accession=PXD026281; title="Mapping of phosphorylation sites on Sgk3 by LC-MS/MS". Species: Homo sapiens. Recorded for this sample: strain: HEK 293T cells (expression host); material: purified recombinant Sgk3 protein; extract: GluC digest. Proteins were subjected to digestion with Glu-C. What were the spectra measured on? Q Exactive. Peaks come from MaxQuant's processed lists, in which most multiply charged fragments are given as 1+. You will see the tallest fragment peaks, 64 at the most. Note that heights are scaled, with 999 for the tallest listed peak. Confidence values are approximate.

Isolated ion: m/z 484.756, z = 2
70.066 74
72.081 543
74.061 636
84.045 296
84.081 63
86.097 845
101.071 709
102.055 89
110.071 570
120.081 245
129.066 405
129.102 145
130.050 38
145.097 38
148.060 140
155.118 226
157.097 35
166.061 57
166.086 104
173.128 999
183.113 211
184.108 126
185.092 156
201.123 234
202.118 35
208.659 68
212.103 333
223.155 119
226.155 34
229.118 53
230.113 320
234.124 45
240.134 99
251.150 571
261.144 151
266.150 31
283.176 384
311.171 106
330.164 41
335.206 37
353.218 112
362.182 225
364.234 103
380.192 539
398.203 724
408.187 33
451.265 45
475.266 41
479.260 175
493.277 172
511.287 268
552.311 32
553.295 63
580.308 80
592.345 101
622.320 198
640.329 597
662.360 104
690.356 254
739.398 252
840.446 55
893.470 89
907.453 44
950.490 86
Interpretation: GATVEIHLE (confidence 0.99)
Calculated mass: 967.4975 Da
Matched intensity: 79%
Neutral mass: 967.497 Da
Fragment ions: 148.060 (y1), 261.144 (y2), 398.203 (y3), 511.287 (y4), 640.329 (y5), 739.398 (y6), 840.446 (y7), 129.066 (b2), 230.113 (b3), 130.050 (y1-H2O), 380.192 (y3-H2O), 493.277 (y4-H2O), 622.320 (y5-H2O), 893.470 (y8-H2O), 212.103 (b3-H2O), 311.171 (b4-H2O), 553.295 (b6-H2O), 690.356 (b7-H2O), 101.071 (a2), 202.118 (a3), 173.128 (internal TV-CO), 183.113 (internal TV-H2O), 201.123 (internal TV), 223.155 (internal IH-CO), 229.118 (internal VE), 251.150 (internal IH), 330.164 (internal TVE), 364.234 (internal IHL), 479.260 (internal VEIH), 72.081 (V immonium), 74.061 (T immonium), 84.045 (E-H2O immonium), 86.097 (L/I immonium), 102.055 (E immonium), 110.071 (H immonium)